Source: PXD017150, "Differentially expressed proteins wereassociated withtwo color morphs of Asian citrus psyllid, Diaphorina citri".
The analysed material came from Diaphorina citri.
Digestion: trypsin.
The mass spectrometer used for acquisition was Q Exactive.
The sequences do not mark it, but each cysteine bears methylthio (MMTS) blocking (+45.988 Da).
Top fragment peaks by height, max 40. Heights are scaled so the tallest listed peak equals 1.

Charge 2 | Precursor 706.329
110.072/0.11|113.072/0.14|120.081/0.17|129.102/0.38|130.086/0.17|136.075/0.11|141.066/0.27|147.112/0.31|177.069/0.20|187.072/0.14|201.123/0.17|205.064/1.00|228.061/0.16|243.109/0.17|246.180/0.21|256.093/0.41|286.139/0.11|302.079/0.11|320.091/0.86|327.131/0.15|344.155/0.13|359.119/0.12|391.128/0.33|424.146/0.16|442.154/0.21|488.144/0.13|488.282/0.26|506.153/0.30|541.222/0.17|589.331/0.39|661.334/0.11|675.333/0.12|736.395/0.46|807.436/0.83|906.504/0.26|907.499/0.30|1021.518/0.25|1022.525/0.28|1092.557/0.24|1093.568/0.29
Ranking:
* M[+15.9949]GDADVAFTNQVK (99%)
PTMs: oxidation on M1
Chemical formula: C59H94N16O22S
Matched intensity: 87%
Bonds covered: 10 of 12
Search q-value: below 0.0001
Order not fixed by the main ion series: M1-G2, N10-Q11
What each peak is: [(120.08, "imm. F"), (129.10, "y1-H2O"), (130.09, "y1-NH3"), (141.07, "b2-CH4SO"), (147.11, "y1"), (177.07, "a2"), (187.07, "int(DA)"), (205.06, "b2"), (243.11, "int(NQ)"), (246.18, "y2"), (256.09, "b3-CH4SO"), (286.14, "int(ADV)"), (302.08, "b3-H2O"), (320.09, "b3"), (327.13, "b4-CH4SO"), (344.16, "int(TNQ)"), (359.12, "int(GDAD)"), (391.13, "b4"), (442.15, "b5-CH4SO"), (488.14, "b5-H2O"), (488.28, "y4"), (506.15, "b5"), (541.22, "b6-CH4SO"), (589.33, "y5"), (736.40, "y6"), (807.44, "y7"), (906.50, "y8"), (1021.52, "y9"), (1022.53, "y9 M+1"), (1092.56, "y10"), (1093.57, "y10 M+1")]